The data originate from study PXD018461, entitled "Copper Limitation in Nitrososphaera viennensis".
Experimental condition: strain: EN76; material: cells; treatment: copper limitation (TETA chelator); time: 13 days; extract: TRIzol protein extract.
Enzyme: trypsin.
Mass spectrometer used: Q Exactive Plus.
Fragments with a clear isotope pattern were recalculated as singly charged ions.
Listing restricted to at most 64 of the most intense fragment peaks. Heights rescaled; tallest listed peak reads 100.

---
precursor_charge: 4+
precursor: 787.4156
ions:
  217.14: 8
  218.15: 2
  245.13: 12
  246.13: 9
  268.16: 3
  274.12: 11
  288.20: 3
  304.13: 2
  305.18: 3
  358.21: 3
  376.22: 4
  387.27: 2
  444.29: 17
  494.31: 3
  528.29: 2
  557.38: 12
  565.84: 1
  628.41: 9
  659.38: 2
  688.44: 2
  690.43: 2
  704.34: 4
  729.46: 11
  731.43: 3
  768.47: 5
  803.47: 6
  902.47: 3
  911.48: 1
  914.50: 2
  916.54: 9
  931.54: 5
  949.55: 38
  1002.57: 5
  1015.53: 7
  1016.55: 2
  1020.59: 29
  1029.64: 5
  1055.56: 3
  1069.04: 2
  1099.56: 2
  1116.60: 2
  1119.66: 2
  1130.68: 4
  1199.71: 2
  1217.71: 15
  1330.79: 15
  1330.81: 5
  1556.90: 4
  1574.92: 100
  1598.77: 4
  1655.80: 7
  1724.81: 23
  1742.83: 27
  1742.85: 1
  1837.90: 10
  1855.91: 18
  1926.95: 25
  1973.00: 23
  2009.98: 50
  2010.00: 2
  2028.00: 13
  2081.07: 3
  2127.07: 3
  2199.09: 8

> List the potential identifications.
LFRDGDVVLTHC(cam)NAGSLATVAYGTALGVIR
Confidence: firm, 99%

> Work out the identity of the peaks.
y2	288.20
y3	387.27
y4	444.29
y5	557.38
y6	628.41
b6	704.34
y7	729.46
y8-H2O	768.47
b8	902.47
y9-H2O	931.54
y9	949.55
y10-H2O	1002.57
y10	1020.59
b21^2	1099.56
b10	1116.60
y11	1119.66
b14	1598.77
b15	1655.80
b16-H2O	1724.81
b16	1742.83
b17-H2O	1837.90
b17	1855.91
b18	1926.95
b19-H2O	2009.98
b19	2028.00
b20	2127.07

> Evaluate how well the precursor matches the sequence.
The deviation from the calculated m/z of 787.4158 is -0.3 ppm.

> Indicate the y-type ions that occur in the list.
y2, y3, y4, y5, y6, y7, y9, y10 and y11.

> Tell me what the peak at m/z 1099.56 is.
You are looking at b21^2 at m/z 1099.56, which corresponds to the first 21 residues (LFRDGDVVLTHCNAGSLATVA), charge 2+.

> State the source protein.
Putative methylthioribose-1-phosphate isomerase (mtnA, A0A060HVE8), residues 153 to 182.